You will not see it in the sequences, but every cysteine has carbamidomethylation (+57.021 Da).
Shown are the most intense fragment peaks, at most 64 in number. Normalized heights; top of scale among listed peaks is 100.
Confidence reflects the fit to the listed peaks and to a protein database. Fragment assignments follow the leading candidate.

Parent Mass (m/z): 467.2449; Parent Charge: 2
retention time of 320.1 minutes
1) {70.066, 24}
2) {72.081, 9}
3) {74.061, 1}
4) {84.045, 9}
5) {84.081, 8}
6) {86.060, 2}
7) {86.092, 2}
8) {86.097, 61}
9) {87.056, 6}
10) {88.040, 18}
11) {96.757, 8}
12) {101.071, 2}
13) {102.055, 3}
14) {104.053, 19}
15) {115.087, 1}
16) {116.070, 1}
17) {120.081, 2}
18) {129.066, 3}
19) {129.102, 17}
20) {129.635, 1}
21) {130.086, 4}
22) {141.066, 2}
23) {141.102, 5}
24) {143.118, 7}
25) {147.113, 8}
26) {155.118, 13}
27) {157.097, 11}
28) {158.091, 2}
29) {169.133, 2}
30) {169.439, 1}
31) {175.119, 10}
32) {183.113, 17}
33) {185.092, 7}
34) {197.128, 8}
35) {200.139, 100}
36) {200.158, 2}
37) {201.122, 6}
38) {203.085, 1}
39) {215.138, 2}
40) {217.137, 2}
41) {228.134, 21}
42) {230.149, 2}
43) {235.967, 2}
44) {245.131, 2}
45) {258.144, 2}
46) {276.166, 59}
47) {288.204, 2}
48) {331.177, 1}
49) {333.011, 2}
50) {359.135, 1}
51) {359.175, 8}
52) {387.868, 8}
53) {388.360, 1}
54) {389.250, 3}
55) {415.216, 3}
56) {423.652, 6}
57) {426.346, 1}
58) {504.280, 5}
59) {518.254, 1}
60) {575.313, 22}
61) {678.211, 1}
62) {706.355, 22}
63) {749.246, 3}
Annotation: 175.12 -> y1, 276.17 -> y2, 504.28 -> y4, 575.31 -> y5, 706.36 -> y6, 228.13 -> b2, 359.18 -> b3, 158.09 -> y1-NH3, 87.06 -> a1, 200.14 -> a2, 331.18 -> a3, 203.09 -> int MA, 217.14 -> int LM-CO, 245.13 -> int LM, 74.06 -> imm(T), 86.10 -> imm(L/I), 88.04 -> imm(D), 104.05 -> imm(M)
Top hit: NLMALDTR, probability 98%
Theoretical neutral mass: 932.4750 Da
Error: +0.3 ppm
Explained intensity: 61%
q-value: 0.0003

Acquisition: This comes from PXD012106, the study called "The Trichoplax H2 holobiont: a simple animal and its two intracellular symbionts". Species sampled: Trichoplax sp. H2. Digestion was done with trypsin. Spectra were recorded on Q Exactive using HCD fragmentation.